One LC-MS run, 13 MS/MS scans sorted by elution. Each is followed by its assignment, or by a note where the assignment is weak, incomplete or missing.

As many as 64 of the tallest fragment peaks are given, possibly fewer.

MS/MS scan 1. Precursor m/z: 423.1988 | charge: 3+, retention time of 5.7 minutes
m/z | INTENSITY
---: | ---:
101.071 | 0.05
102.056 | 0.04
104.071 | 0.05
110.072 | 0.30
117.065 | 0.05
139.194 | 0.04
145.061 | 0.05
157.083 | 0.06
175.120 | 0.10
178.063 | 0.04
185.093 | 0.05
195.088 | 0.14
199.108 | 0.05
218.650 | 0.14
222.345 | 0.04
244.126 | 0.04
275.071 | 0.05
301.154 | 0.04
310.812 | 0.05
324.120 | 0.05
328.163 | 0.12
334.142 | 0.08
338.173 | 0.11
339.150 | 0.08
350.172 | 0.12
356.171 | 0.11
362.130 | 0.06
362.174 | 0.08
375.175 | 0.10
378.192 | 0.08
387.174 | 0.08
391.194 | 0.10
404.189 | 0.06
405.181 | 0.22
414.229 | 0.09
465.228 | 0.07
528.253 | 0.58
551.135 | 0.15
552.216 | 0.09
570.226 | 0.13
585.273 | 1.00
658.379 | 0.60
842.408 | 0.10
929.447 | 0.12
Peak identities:
- 585.27: y5
- 528.25: y4
- 110.07: imm. H
- 195.09: int GH
- 570.23: b7
- 929.45: y9
- 356.17: y10+++
- 842.41: y8
- 391.19: y3
- 552.22: b7-H2O
- 378.19: y7++
- 465.23: y9++
- 404.19: y12+++
- 145.06: b2
- 117.07: a2
- 102.06: imm. E
Likeliest peptide: GSGHSSGLGHRES
Reliability: 98%
Mods: none | Intensity explained: 52%

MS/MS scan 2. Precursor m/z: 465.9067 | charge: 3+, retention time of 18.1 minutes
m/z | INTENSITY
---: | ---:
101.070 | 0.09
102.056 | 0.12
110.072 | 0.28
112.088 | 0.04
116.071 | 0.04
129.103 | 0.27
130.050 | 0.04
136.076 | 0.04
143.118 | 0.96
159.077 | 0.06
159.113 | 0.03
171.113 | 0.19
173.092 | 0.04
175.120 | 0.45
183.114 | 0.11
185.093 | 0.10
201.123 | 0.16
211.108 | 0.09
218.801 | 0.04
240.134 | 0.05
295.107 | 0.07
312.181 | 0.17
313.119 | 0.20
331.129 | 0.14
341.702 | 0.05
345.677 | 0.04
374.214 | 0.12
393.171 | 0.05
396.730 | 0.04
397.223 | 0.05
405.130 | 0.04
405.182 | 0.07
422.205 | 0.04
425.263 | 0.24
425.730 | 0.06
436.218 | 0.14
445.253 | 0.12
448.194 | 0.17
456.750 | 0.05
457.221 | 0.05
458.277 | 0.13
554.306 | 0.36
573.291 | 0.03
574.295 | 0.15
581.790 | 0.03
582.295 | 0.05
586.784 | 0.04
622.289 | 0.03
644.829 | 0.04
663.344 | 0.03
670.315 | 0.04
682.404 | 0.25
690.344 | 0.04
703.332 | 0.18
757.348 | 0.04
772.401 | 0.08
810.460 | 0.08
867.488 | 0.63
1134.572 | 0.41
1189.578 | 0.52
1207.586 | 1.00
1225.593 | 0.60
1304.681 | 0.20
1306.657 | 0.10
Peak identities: nothing assigned
Likeliest peptide: no reliable match

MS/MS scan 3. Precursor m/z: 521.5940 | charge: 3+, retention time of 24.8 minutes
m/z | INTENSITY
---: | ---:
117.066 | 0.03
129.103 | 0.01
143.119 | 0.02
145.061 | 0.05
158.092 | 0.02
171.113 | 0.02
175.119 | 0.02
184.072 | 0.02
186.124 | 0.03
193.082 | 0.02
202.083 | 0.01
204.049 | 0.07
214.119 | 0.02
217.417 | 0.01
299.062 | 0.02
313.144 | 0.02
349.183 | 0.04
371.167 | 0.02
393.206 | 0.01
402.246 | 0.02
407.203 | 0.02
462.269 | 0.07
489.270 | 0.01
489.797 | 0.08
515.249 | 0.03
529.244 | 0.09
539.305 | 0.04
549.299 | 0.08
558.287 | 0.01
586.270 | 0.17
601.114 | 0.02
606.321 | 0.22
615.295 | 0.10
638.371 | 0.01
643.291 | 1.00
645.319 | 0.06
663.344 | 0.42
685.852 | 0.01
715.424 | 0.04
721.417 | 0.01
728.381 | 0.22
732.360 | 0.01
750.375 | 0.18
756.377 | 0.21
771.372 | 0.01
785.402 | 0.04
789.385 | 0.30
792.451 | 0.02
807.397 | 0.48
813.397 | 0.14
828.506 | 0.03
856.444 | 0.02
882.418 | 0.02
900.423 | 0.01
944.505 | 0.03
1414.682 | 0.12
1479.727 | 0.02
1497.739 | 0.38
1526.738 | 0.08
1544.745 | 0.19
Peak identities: nothing assigned
Likeliest peptide: unassigned

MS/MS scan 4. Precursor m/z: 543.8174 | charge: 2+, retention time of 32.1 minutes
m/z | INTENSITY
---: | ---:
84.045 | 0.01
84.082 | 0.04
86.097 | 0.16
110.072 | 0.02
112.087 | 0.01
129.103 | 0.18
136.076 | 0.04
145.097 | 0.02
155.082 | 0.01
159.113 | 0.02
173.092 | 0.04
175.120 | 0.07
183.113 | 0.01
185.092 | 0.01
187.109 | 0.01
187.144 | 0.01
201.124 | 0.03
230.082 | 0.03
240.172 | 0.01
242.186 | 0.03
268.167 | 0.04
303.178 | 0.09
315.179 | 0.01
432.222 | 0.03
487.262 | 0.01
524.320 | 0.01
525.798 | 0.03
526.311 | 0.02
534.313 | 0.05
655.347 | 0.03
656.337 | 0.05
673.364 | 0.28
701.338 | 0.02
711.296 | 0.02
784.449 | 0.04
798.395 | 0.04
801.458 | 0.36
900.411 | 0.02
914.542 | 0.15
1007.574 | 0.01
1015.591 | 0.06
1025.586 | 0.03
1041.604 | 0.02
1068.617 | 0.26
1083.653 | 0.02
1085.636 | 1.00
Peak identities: nothing assigned
Likeliest peptide: not identified

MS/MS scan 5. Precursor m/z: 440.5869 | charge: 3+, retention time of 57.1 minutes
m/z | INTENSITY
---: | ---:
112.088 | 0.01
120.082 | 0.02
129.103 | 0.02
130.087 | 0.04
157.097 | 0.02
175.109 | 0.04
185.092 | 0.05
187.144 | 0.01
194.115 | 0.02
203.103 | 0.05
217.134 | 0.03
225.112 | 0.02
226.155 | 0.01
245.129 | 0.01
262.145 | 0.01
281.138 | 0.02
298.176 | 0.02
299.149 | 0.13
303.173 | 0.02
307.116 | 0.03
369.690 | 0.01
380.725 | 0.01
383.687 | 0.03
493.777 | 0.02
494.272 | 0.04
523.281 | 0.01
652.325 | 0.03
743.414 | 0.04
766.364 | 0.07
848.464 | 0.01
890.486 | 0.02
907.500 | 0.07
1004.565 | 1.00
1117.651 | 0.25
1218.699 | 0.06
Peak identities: nothing assigned
Likeliest peptide: no confident match

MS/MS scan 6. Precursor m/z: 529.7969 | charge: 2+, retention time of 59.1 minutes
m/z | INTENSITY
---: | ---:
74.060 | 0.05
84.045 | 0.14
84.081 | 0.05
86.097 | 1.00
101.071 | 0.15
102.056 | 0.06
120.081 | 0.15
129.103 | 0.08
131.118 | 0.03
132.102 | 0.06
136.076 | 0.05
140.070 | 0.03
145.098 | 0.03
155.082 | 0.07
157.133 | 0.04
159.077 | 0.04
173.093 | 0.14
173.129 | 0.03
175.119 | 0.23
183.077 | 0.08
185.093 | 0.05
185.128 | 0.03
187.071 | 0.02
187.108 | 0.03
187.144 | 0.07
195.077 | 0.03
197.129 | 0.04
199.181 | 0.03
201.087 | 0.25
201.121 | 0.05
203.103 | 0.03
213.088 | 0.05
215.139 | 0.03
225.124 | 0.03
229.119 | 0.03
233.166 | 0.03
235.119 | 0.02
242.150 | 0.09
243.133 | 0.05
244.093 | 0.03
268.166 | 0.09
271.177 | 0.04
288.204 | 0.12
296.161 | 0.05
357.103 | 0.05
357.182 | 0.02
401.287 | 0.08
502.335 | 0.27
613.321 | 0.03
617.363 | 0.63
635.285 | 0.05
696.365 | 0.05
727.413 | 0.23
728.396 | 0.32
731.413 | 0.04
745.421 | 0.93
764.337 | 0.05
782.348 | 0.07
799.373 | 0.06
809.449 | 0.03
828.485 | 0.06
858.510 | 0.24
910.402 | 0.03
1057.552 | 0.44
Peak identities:
- 86.10: imm. L/I
- 745.42: y6
- 617.36: y5
- 728.40: y6-NH3
- 502.34: y4
- 201.09: b2
- 858.51: y7
- 175.12: y1
- 727.41: y6-H2O
- 101.07: imm. Q
- 84.05: imm. E-H2O
- 173.09: a2
- 288.20: y2
- 242.15: int IQ
- 183.08: b2-H2O
- 401.29: y3
- 187.14: int TI-CO
- 102.06: a1
- 296.16: b3-H2O
- 74.06: imm. T
- 157.13: int AI-CO
- 197.13: int TI-H2O
- 271.18: y2-NH3
- 244.09: int QD
- 215.14: int TI
- 185.13: int AI
Likeliest peptide: EAIQDTILR
Reliability: 99%
Mods: none | Intensity explained: 72%

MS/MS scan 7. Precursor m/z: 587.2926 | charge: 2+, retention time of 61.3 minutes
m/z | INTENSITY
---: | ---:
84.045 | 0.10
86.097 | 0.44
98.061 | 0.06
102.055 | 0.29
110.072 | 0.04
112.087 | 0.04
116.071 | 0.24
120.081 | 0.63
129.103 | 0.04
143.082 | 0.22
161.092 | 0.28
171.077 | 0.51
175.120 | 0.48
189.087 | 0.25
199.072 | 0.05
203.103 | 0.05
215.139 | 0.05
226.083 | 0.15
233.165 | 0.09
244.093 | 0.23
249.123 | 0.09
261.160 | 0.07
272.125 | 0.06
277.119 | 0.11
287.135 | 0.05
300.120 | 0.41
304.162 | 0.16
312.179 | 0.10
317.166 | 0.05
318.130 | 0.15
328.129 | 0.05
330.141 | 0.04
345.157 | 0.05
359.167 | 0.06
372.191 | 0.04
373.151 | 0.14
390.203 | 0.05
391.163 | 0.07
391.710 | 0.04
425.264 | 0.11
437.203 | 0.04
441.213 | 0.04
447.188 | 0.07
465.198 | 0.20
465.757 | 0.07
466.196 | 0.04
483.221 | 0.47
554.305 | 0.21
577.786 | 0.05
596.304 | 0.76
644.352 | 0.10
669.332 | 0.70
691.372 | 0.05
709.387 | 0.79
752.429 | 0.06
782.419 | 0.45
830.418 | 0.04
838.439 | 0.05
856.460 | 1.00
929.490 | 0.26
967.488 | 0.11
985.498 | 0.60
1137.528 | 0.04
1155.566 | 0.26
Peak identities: nothing assigned
Likeliest peptide: unidentified

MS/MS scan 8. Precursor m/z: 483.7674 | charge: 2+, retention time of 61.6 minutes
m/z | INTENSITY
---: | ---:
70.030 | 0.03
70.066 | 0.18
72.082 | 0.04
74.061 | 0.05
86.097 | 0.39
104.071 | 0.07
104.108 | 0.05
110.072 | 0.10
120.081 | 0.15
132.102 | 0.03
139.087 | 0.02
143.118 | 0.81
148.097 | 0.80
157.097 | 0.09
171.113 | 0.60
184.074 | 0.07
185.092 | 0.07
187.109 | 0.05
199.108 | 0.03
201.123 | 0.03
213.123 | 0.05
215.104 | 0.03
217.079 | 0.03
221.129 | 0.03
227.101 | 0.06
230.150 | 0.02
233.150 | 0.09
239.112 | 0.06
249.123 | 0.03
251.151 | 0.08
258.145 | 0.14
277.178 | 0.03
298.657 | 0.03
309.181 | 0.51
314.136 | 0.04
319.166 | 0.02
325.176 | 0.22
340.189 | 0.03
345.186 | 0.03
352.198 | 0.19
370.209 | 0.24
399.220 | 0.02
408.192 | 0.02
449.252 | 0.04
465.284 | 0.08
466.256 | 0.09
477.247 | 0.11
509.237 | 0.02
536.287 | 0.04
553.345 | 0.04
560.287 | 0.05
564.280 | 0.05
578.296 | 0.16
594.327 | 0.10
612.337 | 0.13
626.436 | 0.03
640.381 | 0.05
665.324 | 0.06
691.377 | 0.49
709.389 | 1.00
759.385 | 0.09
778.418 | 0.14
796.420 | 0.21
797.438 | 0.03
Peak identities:
- 709.39: y6
- 143.12: a2
- 171.11: b2
- 691.38: y6-H2O
- 86.10: imm. L/I
- 370.21: y3
- 796.42: y7
- 352.20: y3-H2O
- 70.07: imm. P
- 578.30: int PEIHT
- 258.15: b3
- 612.34: y5
- 477.25: int PEIH
- 110.07: imm. H
- 594.33: y5-H2O
- 233.15: y2
- 157.10: int SP-CO
- 251.15: int IH
- 465.28: y4-H2O
- 185.09: int SP
- 239.11: int HT
- 227.10: int PE
- 74.06: imm. T
- 314.14: int SPE
- 201.12: int LS
- 199.11: int PE-CO
- 340.19: int PEI
- 132.10: y1
- 230.15: a3
Likeliest peptide: GLSPEIHTL
Reliability: 85%
Mods: none | Intensity explained: 64%

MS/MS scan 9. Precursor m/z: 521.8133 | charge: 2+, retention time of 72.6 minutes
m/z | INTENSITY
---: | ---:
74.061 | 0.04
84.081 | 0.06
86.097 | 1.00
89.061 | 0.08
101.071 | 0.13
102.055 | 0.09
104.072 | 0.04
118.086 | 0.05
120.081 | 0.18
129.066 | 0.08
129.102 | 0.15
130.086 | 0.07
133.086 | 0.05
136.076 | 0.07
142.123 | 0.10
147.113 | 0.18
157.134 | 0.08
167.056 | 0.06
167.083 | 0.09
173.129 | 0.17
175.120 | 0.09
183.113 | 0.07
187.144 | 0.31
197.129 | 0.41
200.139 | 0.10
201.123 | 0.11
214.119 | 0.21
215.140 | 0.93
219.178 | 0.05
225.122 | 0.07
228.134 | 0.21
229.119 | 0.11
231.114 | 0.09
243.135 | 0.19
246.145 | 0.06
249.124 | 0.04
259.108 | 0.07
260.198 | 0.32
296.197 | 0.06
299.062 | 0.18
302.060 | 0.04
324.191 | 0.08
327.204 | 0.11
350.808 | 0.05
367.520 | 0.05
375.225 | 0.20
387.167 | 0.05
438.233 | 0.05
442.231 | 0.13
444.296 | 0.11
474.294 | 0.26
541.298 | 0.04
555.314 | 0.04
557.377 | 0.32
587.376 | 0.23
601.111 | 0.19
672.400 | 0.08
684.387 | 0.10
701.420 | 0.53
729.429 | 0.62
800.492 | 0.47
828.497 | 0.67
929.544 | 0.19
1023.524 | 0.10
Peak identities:
- 86.10: imm. L/I
- 215.14: b2
- 828.50: y8
- 729.43: y7
- 197.13: b2-H2O
- 557.38: y5
- 187.14: a2
- 929.54: y9
- 173.13: int TV-CO
- 229.12: int DL
- 444.30: y4
- 201.12: int TV
- 175.12: y1
- 672.40: y6
- 183.11: int TV-H2O
- 296.20: b3-H2O
- 74.06: imm. T
Likeliest peptide: ITVGDLGIVR
Reliability: 90%
Mods: none | Intensity explained: 47%

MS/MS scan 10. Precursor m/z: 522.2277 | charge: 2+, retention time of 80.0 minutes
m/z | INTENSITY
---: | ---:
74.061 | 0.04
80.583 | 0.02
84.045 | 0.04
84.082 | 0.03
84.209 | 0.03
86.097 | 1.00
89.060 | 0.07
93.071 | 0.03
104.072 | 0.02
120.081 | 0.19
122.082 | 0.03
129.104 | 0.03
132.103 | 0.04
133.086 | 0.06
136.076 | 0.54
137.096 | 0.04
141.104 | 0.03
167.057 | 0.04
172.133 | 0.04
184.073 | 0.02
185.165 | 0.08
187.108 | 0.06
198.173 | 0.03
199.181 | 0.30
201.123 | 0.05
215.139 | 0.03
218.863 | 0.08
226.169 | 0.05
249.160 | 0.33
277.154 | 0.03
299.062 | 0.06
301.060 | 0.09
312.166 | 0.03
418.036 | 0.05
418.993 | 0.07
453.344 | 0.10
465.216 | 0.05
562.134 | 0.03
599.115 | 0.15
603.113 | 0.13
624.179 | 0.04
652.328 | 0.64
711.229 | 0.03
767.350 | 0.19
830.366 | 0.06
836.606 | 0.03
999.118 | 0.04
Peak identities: nothing assigned
Likeliest peptide: unassigned

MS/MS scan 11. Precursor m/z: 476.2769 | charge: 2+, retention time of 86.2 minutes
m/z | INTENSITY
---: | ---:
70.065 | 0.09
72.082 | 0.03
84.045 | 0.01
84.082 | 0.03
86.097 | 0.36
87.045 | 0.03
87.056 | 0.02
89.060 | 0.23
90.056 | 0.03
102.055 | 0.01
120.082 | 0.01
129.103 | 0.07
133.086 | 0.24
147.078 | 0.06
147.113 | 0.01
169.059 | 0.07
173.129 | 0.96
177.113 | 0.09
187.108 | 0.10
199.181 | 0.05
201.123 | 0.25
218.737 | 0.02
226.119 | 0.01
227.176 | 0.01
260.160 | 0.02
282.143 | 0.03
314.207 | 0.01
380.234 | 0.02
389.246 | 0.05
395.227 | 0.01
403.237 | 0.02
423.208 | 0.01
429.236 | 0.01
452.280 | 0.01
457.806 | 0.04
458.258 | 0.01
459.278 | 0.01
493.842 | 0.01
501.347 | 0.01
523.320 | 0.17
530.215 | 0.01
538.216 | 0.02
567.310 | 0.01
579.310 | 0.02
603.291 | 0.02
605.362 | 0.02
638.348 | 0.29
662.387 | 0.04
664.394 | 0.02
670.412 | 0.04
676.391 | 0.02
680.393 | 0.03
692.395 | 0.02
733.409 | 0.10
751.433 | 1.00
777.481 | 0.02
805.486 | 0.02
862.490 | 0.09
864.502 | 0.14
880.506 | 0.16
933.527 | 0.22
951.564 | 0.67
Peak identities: nothing assigned
Likeliest peptide: unknown

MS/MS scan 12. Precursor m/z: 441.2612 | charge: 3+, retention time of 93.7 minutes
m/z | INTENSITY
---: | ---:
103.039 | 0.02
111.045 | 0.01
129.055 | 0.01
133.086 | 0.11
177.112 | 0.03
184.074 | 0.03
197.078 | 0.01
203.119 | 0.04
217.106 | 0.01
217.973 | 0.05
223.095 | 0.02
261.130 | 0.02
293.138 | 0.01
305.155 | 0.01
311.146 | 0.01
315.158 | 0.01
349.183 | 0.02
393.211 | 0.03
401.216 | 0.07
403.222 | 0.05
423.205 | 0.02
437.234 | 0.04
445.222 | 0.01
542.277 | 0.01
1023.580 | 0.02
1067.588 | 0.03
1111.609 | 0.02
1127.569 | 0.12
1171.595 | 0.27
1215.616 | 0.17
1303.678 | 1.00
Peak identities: nothing assigned
Likeliest peptide: no confident match

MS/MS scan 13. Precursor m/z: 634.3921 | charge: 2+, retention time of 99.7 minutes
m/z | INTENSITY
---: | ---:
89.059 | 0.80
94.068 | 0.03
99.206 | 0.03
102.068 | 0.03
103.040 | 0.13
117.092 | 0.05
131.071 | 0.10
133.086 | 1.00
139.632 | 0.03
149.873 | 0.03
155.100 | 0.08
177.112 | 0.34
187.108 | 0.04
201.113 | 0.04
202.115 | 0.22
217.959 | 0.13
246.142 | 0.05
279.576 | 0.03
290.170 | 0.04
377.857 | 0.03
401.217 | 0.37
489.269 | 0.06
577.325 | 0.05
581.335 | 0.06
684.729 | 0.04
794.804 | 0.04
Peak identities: nothing assigned
Likeliest peptide: no confident match

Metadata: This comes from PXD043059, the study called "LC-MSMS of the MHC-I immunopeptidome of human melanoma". The origin of the sample is Homo sapiens. The sample: extract: MHC class I immunoprecipitated peptides. Which protease was used? None; the peptides were measured undigested. MS/MS acquired on orbitrap.